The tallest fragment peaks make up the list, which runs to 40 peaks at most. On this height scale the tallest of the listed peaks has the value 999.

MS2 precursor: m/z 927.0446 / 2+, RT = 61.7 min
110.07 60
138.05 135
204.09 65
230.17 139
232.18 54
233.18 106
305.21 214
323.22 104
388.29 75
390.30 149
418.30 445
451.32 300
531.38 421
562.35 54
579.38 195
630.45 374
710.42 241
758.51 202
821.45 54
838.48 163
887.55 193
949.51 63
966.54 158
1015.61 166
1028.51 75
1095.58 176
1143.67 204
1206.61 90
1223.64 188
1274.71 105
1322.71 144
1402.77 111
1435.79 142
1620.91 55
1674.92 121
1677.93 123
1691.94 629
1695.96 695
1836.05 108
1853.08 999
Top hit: (+304.21)-LLVQEQQMQK(+304.21)
Certainty: near certain, 99%
Mods: a TMTpro tag on the N-terminus and a TMTpro tag on K10 | Molecular formula: C69[13C]14H143N17[15N]4O23S | Monoisotopic mass: 1852.0737 Da | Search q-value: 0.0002
Identified fragments:
110.07 60 unknown
138.05 135 unknown
204.09 65 unknown
230.17 139 unknown
232.18 54 unknown
233.18 106 unknown
305.21 214 cleaved tag
323.22 104 unknown
388.29 75 unknown
390.30 149 a1
418.30 445 b1
451.32 300 y1
531.38 421 b2
562.35 54 y2-NH3
579.38 195 y2
630.45 374 b3
710.42 241 y3
758.51 202 b4
821.45 54 y4-NH3
838.48 163 y4
887.55 193 b5
949.51 63 y5-NH3
966.54 158 y5
1015.61 166 b6
1028.51 75 unknown
1095.58 176 y6
1143.67 204 b7
1206.61 90 y7-NH3
1223.64 188 y7
1274.71 105 b8
1322.71 144 y8
1402.77 111 b9
1435.79 142 y9
1620.91 55 unknown
1674.92 121 unknown
1677.93 123 unknown
1691.94 629 unknown
1695.96 695 unknown
1836.05 108 unknown
1853.08 999 precursor

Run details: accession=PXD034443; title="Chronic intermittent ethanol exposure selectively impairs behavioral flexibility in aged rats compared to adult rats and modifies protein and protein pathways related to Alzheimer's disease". Species of origin: Rattus norvegicus. Recorded for this sample: material: hippocampus; time: aged (70 weeks old at start); tmt mix: ethanol gavage and water gavage rats; fraction: 10. Proteins were proteolysed with trypsin. The data come from Q Exactive HF.